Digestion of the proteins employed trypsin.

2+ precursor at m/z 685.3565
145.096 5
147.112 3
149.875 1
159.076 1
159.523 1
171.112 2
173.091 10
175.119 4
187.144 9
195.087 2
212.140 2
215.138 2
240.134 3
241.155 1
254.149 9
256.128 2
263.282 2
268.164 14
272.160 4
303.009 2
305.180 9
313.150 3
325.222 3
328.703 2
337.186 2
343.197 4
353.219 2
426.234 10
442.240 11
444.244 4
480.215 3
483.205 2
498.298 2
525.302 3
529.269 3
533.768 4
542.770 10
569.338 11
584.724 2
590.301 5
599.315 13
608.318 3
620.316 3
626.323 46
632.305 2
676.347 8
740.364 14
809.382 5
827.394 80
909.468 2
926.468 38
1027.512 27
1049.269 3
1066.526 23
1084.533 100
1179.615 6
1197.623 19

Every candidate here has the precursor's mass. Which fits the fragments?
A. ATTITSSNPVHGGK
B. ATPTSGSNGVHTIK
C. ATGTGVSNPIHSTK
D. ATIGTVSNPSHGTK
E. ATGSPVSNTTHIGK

The answer is D.

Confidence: 99%
Peak assignments:
  145.10 a2
  147.11 y1
  159.08 internal GT
  171.11 internal IG
  173.09 b2
  187.14 internal TI-CO
  195.09 internal HG
  215.14 internal TI
  254.15 internal TIG-H2O
  268.16 b3-H2O
  272.16 internal TIG
  305.18 y3
  343.20 b4
  426.23 b5-H2O
  442.24 y4
  444.24 b5
  480.22 internal PSHGT
  525.30 b6-H2O
  529.27 y5
  533.77 y11-H2O++
  542.77 y11++
  590.30 y12-H2O++
  599.32 y12++
  608.32 y6-H2O
  626.32 y6
  676.35 precursor-H2O++
  740.36 y7
  809.38 y8-H2O
  827.39 y8
  926.47 y9
  1027.51 y10
  1066.53 y11-H2O
  1084.53 y11
  1179.62 y12-H2O
  1197.62 y12